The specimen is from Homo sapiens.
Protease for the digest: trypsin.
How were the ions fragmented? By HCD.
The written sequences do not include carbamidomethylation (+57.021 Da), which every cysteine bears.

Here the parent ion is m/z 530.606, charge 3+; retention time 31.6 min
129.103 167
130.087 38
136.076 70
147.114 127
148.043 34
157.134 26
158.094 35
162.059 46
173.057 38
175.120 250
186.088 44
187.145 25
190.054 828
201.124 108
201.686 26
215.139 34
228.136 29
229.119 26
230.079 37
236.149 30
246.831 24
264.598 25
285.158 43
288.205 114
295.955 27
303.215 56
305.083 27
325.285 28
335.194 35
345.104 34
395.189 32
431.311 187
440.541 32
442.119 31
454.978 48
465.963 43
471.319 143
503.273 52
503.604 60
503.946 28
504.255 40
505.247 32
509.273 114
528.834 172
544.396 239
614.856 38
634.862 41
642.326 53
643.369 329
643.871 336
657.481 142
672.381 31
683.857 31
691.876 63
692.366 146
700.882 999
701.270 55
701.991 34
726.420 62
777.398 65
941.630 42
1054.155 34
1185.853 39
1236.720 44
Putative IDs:
1. [Acetyl]-M[Oxidation]DGGDDGNLIIKKR (99%)
Theoretical neutral mass: 1588.7879 Da
Matched intensity: 70%
Source protein: PSME3-interacting protein (PSME3IP1, Q9GZU8)
Position in protein: 1-14
Taxon: Homo sapiens
Observed mass: 1588.796 Da
Explained peaks: y1 = 175.120; y2 = 303.215; y3 = 431.311; y4 = 544.396; y5 = 657.481; y8 = 941.630; y8^2+ = 471.319; y9^2+ = 528.834; y11^2+ = 614.856; y12^2+ = 643.369; y13^2+ = 700.882; b1 = 190.054; b2 = 305.083; y1-17 = 158.094; y13-18^2+ = 691.876; y13-17^2+ = 692.366; a1 = 162.059; p-64^3+ = 509.273; int DG = 173.057; int NL = 228.136; int DGG = 230.079; int GNL = 285.158; int DGGD = 345.104; y12^2+ M+1 = 643.871